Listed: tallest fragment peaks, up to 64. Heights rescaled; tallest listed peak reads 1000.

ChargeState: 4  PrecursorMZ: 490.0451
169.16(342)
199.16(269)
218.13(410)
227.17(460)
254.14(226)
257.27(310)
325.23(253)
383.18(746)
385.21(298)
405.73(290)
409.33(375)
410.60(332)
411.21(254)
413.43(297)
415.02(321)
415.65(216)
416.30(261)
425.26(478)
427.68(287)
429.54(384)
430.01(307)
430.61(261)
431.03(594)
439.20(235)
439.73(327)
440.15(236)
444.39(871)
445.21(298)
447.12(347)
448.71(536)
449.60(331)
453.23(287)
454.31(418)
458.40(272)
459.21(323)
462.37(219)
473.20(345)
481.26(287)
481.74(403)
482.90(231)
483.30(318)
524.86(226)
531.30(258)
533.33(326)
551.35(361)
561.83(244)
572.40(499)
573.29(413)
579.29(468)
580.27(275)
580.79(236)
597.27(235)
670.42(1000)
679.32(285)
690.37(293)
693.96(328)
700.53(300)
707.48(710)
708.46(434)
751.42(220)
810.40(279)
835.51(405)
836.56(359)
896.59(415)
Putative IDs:
  RPEPVKKPEPVKKPEAK - 99%
PTMs: none
Theoretical neutral mass: 1956.1520 Da
Mass error: -0.4 ppm
Explained intensity: 29%
Cleavages seen: 10 of 16
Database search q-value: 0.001
Protein match: Uncharacterized protein (CHLRE_02g081250v5, A0A2K3E0L8)
Residues: 679-695
Species: Chlamydomonas reinhardtii
Precursor neutral mass: 1956.151 Da
Order taken from the database: R1-P2, P4-V5, P8-E9, P10-V11, P14-E15, A16-K17
Matched peaks:
* 218.13 = y2
* 444.39 = y4
* 572.40 = y5
* 700.53 = y6
* 896.59 = y8
* 448.71 = y8^2
* 561.83 = y10^2
* 254.14 = b2
* 383.18 = b3
* 579.29 = b5
* 707.48 = b6
* 835.51 = b7
* 531.30 = b9^2
* 690.37 = b6-17 or y12^2
* 445.21 = y4 isotope

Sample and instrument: Taxonomy: Chlamydomonas reinhardtii. Experimental condition: material: cells; genotype: expressing Venus-3xFLAG-tagged chloroplast protein; treatment: anti-FLAG affinity purification; medium: TP medium, air bubbling, 150 umol photons m-2 s-1 light; extract: FLAG pull-down eluate, in-gel tryptic digest. The peptides come from proteins digested with trypsin. MS instrument: Orbitrap Fusion Lumos. Fragments were measured at unit resolution, so match them within 0.5 m/z.